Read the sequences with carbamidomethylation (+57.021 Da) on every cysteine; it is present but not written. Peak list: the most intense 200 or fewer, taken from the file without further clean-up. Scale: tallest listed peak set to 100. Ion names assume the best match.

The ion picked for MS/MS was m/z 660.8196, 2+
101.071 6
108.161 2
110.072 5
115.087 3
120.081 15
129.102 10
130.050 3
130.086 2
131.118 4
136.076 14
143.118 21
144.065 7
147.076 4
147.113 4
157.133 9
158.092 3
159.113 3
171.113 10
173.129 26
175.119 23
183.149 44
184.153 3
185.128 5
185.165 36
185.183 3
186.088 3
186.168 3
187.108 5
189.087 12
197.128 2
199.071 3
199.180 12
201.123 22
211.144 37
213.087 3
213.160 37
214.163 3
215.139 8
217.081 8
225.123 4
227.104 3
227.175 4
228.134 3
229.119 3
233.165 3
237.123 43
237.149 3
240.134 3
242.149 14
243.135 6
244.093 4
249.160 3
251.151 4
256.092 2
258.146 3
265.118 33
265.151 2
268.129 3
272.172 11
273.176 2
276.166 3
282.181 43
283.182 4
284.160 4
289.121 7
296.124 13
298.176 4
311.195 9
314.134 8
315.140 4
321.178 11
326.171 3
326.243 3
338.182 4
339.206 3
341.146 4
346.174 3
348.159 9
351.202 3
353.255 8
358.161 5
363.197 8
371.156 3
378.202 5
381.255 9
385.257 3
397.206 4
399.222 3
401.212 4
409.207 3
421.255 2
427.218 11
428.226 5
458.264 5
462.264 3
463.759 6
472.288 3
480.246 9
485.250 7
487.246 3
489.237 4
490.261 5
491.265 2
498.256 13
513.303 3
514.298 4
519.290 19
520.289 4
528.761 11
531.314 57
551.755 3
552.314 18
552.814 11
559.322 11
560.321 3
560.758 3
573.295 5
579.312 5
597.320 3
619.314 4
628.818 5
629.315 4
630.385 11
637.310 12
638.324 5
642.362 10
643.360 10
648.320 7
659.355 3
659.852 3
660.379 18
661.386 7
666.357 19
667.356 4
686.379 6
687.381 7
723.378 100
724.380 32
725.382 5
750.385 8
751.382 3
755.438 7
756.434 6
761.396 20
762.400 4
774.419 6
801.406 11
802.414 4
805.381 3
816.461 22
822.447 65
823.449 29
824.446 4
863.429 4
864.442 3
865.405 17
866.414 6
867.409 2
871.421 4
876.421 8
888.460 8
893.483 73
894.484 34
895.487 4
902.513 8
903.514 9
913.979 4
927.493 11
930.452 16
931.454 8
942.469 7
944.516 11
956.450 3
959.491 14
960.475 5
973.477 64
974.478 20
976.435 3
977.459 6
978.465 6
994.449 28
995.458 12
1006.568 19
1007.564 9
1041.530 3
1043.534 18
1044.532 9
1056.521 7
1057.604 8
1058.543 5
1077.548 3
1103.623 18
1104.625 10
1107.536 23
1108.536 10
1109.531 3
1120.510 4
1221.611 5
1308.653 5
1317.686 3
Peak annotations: 175.12: y1, 338.18: y2, 485.25: y3, 648.32: y4, 761.40: y5, 876.42: y6, 973.48: y7, 487.25: y7^2+, 1120.51: y8, 560.76: y8^2+, 201.12: b2, 348.16: b3, 158.09: y1-NH3, 956.45: y7-NH3, 1056.52: y8-CH4SO, 528.76: y8-CH4SO^2+, 551.76: y8-H2O^2+, 284.16: b3-CH4SO, 173.13: a2, 628.82: prec-CH4SO^2+, 120.08: imm(F), 136.08: imm(Y), 629.32: prec-CH4SO^2+ isotope, 762.40: y5 isotope, 974.48: y7 isotope
Call: SIM(+15.99)PDLYFYR [fairly high]
Mods: oxidation on M3
Mass error: +2.0 ppm
Bonds covered: 8 of 9
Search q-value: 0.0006
Observed mass: 1319.625 Da
Residues whose order the peaks leave open: S1-I2

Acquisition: Proteins were cut into peptides with trypsin. The experiment used HCD for fragmentation.